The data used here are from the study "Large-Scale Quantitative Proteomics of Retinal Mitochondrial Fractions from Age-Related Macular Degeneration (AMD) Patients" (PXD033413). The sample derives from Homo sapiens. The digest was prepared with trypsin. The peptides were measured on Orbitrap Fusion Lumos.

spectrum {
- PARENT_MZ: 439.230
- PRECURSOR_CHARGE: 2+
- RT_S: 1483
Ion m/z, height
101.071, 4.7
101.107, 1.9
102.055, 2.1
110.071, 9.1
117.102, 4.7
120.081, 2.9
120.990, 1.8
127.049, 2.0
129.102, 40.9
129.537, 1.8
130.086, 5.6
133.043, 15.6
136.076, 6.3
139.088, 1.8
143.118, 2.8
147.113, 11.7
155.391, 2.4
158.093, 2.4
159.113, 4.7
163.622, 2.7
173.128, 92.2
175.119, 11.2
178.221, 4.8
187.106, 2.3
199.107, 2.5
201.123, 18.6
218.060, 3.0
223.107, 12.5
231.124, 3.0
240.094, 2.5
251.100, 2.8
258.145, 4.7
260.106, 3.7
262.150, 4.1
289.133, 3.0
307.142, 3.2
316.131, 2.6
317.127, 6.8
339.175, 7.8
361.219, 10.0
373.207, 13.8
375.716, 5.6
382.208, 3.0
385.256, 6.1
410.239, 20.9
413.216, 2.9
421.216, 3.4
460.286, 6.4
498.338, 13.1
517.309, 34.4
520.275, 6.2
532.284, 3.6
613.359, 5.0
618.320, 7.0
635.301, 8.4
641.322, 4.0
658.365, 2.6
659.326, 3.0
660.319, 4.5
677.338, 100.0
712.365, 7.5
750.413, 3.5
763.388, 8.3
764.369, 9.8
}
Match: TVC[Carbamidomethyl]GVVSR
Assignment confidence: near certain, 99%
Runners-up: nothing close
Formula: C35H64N12O12S; Calculated mass: 876.4487 Da; Source protein: Hexokinase-1 (HK1, P19367); Location: 821-828; Species: Homo sapiens
Labelled peaks: {"y(6)": 677.34, "a(2)": 173.13, "y(5)": 517.31, "b(2)": 201.12, "immonium C(cam)": 133.04, "y(1)": 175.12, "y(3)": 361.22, "y(6)²⁺": 339.18, "int(VC[Carbamidomethyl]G)": 317.13, "y(4)": 460.29, "int(VS-CO)": 159.11, "y(6)-NH3": 660.32, "y(2)": 262.15, "int(VC[Carbamidomethyl])": 260.11, "y(6)-H2O": 659.33, "int(C[Carbamidomethyl]G)": 218.06, "y(1)-NH3": 158.09, "int(VS)": 187.11}